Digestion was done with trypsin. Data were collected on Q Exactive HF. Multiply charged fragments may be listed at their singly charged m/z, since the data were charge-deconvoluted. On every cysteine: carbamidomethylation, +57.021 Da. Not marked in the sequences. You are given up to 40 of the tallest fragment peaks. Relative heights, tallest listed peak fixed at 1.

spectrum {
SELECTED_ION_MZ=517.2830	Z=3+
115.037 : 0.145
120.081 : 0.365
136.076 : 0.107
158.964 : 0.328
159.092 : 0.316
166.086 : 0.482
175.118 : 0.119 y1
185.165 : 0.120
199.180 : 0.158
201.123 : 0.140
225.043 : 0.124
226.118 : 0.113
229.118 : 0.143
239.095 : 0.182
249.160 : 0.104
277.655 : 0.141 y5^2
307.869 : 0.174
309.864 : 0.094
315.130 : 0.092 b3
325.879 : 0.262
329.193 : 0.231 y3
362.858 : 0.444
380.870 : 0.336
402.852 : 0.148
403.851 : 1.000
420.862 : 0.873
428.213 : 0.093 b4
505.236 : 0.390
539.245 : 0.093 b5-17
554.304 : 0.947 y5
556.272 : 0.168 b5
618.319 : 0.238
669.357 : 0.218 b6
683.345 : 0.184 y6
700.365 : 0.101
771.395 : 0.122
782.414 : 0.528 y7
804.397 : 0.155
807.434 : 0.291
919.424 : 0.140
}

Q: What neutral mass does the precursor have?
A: 1548.827 Da. Working: subtract the proton mass 1.00728 from the m/z, then multiply by 3.

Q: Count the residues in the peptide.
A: Peptide length = 14 residues.

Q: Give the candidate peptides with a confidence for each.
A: QDALQLVVEPQPGR [99%]